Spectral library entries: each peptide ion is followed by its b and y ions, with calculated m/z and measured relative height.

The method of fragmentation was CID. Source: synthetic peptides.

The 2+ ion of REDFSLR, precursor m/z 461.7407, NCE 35
175.119 = 250 "y1"
286.151 = 70 "b2"
288.203 = 20 "y2"
375.235 = 30 "y3"
383.690 = 70 "y6(2+)"
401.178 = 899 "b3"
522.303 = 999 "y4"
548.246 = 60 "b4"
635.278 = 180 "b5"
637.330 = 130 "y5"
748.362 = 360 "b6"
766.373 = 150 "y6"

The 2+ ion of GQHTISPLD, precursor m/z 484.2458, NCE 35
247.129 = 20 "y2"
344.182 = 310 "y3"
361.185 = 120 "b7(2+)"
417.727 = 999 "b8(2+)"
424.194 = 10 "b4"
431.214 = 140 "y4"
455.735 = 30 "y8(2+)"
537.278 = 90 "b5"
624.310 = 290 "b6"
721.363 = 30 "b7"
834.447 = 70 "b8"

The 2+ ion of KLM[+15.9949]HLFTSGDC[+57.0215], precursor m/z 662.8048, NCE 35
242.186 = 40 "b2"
294.075 = 140 "y2"
320.186 = 10 "b5(2+)"
351.097 = 110 "y3"
389.222 = 50 "b3"
393.720 = 10 "b6(2+)"
438.129 = 220 "y4"
444.244 = 40 "b7(2+)"
468.698 = 20 "y8(2+)"
487.760 = 50 "b8(2+)"
516.271 = 40 "b9(2+)"
526.281 = 130 "b4"
539.177 = 340 "y5"
542.215 = 140 "y9(2+)"
573.784 = 999 "b10(2+)"
598.757 = 60 "y10(2+)"
639.365 = 430 "b5"
686.245 = 270 "y6"
786.433 = 509 "b6"
799.329 = 240 "y7"
887.481 = 290 "b7"
936.388 = 130 "y8"
974.513 = 170 "b8"
1031.534 = 100 "b9"
1083.423 = 80 "y9"
1146.561 = 290 "b10"
1196.507 = 40 "y10"